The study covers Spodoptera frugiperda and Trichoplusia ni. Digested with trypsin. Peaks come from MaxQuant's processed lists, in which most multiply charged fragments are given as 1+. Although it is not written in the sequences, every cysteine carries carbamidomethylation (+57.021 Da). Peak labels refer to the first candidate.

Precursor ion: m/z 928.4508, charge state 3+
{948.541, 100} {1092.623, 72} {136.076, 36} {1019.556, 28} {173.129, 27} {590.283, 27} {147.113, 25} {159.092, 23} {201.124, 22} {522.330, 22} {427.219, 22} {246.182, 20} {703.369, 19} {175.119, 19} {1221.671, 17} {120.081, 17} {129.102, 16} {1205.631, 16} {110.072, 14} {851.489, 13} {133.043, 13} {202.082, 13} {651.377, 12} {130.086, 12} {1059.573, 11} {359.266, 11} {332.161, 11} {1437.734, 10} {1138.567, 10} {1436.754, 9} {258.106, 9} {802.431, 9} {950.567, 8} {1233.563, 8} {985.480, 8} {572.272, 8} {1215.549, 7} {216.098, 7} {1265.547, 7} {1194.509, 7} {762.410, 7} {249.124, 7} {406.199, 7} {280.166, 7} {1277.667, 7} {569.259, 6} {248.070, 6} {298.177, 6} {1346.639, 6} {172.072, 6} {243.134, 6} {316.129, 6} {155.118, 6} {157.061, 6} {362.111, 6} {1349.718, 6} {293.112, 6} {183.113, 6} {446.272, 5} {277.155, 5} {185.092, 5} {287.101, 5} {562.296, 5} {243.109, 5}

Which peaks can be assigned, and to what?
y1 at 147.113, y2 at 246.182, y3 at 359.266, y4 at 522.330, y5 at 651.377, y7 at 851.489, y8 at 948.541, y11 at 1277.667, b2 at 201.124, b9 at 985.480, b11 at 1233.563, b12 at 1346.639, y1-H2O at 129.102, y1-NH3 at 130.086, y9-NH3 at 1059.573, b2-H2O at 183.113, b11-H2O at 1215.549, a2 at 173.129, internal NG at 172.072, internal PS at 185.092, internal SN at 202.082, internal NQ at 243.109, internal LE at 243.134, internal CS at 248.070, internal TF at 249.124, internal YI at 277.155, internal PSL-H2O at 280.166, internal NGD at 287.101, internal EY at 293.112, internal PSL at 298.177, internal CSN at 362.111, internal LEY at 406.199, internal PSLE at 427.219, internal PSLEY at 590.283, internal PSLEYI at 703.369, imm. H at 110.072, imm. F at 120.081, imm. C(cam) at 133.043, imm. Y at 136.076

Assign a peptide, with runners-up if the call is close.
LSNGDTFLHM[Oxidation]TLCSNQPSLEYIVK, probability 99%

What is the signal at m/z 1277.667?
Ion y11 is the peak at m/z 1277.667: the last 11 residues (SNQPSLEYIVK), charge 1+.

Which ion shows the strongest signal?
m/z 948.541 is y8: the last 8 residues (PSLEYIVK), charge 1+.

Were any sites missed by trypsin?
There are none.